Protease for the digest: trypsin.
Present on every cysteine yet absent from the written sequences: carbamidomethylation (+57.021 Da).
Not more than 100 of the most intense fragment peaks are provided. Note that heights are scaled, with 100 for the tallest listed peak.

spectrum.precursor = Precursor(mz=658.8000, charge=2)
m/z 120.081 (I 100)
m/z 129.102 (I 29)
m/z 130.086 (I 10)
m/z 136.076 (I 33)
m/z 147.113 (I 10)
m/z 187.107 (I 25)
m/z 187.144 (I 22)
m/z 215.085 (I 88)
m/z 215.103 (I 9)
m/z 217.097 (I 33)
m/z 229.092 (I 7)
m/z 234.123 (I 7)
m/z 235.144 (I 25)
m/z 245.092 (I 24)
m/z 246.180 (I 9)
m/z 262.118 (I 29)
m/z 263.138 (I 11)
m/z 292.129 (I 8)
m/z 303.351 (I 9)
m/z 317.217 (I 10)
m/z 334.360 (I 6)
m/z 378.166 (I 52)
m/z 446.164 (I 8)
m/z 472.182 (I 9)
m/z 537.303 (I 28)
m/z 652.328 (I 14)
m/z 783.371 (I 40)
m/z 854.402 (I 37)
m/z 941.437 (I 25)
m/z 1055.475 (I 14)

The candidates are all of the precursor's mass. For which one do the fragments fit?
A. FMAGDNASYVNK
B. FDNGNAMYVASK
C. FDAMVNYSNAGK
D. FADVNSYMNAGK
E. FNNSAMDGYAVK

Candidate E.

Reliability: very high
Fragment annotation: y1 (147.11), y2 (246.18), y3 (317.22), y5 (537.30), y6 (652.33), y7 (783.37), y8 (854.40), y9 (941.44), y10 (1055.48), b2 (262.12), y1-H2O (129.10), y1-NH3 (130.09), b2-NH3 (245.09), b4-NH3 (446.16), a2 (234.12), NN internal (229.09), GYA internal (292.13), imm F (120.08), imm Y (136.08)